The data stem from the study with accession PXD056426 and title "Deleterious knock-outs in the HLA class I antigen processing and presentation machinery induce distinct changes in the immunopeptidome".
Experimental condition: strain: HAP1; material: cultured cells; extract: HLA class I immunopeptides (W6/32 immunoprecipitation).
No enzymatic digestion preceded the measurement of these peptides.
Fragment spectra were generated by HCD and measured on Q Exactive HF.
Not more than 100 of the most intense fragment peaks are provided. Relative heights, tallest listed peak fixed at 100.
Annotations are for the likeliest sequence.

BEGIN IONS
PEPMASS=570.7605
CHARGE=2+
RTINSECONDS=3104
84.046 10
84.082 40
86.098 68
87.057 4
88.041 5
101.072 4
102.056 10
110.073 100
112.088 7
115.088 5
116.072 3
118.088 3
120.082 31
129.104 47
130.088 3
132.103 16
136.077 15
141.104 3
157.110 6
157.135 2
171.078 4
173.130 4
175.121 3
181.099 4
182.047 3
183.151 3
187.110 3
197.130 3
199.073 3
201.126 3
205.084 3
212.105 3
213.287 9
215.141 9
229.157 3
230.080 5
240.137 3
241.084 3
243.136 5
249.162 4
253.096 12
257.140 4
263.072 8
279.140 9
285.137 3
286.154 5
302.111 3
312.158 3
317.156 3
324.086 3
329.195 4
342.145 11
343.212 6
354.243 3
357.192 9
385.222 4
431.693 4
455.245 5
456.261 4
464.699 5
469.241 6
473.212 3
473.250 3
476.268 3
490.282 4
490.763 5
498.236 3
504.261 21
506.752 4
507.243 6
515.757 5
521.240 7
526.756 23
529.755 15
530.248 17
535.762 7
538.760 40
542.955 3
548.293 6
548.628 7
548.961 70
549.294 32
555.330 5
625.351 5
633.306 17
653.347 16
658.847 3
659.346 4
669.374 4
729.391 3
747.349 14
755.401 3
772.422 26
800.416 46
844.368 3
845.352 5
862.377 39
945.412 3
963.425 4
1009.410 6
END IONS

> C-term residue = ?
Leucine or isoleucine, written L/I.

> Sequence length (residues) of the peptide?
Peptide length = 9 residues.

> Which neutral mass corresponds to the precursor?
1139.506 Da, which is the difference m/z − 1.00728 multiplied by 2.

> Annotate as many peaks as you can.
- 132.103: y1 +L
- 279.140: y2 +M(ox)
- 286.154: b2 +RE
- 357.192: b3 +A
- 504.261: b4 +F
- 633.306: b5 +E
- 317.156: b5 2+
- 747.349: b6 +N
- 862.377: b7 +D
- 431.693: b7 2+
- 1009.410: b8 +M(ox)
- 215.141: y2-CH4SO
- 844.368: b7-H2O
- 845.352: b7-NH3
- 945.412: b8-CH4SO
- 329.195: a3
- 476.268: a4
- 538.760: prec-CH4SO 2+
- 84.046: imm E-H2O
- 86.098: imm L/I
- 87.057: imm N
- 88.041: imm D
- 102.056: imm E
- 112.088: imm R-NH3
- 120.082: imm F

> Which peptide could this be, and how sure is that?
REAFENDM(ox)L
Certainty: 99%
Probable second peptide in the scan: RLYGYFHDA (2+, m/z 571.28): y2 205.084, y3 342.145, b4 490.282, b5 653.347, b6 800.416